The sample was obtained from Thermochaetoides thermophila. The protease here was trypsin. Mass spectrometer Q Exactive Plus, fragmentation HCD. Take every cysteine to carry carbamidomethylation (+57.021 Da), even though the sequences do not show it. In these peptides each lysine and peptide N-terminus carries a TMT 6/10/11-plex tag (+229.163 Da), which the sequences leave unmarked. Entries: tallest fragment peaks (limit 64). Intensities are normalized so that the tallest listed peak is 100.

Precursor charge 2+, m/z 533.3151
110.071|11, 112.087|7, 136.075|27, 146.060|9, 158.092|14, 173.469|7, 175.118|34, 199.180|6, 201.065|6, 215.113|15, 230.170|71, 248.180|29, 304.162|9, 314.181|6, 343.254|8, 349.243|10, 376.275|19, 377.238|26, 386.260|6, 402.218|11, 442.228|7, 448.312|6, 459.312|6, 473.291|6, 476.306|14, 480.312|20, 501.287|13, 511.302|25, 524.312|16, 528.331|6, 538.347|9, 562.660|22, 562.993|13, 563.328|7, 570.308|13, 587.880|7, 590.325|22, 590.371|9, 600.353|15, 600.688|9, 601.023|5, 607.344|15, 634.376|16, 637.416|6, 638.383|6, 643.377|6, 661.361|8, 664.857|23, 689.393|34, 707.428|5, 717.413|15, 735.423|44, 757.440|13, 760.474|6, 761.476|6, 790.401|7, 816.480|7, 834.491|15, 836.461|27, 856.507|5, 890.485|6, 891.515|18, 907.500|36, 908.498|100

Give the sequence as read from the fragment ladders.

Charge 2+ and m/z 533.3151 put the neutral mass of the precursor at 1064.616 Da.

y series from the C-terminal end, starting value H2O + H+ (19.018):
y1 175.118: +156.100 = R
y? 590.325: +415.207 = a gap, left open
y? 689.393: +99.068 = V
Delta mass, final y ion to intact peptide (MH+): 376.23 = F with the terminal +229.16

b ions read from the N-terminal end; the starting point is a proton (1.007):
b1 377.238: +376.231 = F with the terminal +229.16
b2 476.306: +99.068 = V
b4 634.376: +158.070 = a gap, perhaps A + S, or G + T
b5 735.423: +101.047 = T
b6 834.491: +99.068 = V
b7 891.515: +57.024 = G
Mass difference, last b ion to MH+ minus H2O: 156.10 = R

These steps get as far as FV<158.070>TVGR, leaving the gaps open.

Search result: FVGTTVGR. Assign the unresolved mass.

GT weighs 158.069, for the gap of 158.070.
The whole peptide comes to 1064.618 Da, against 1064.616 measured.

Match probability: 99%
Matched peaks:
Imm-R-17	112.09
y(1)-17	158.09
y(1)	175.12
y(2)-17	215.11
cleaved tag	230.17
y(3)-17	314.18
a(1)	349.24
b(1)	377.24
a(2)	448.31
b(2)	476.31
precursor-18^2	524.31
y(6)	590.33
b(4)	634.38
y(7)	689.39
a(5)	707.43
b(5)-18	717.41
b(5)	735.42
b(6)-18	816.48
b(6)	834.49
b(7)	891.52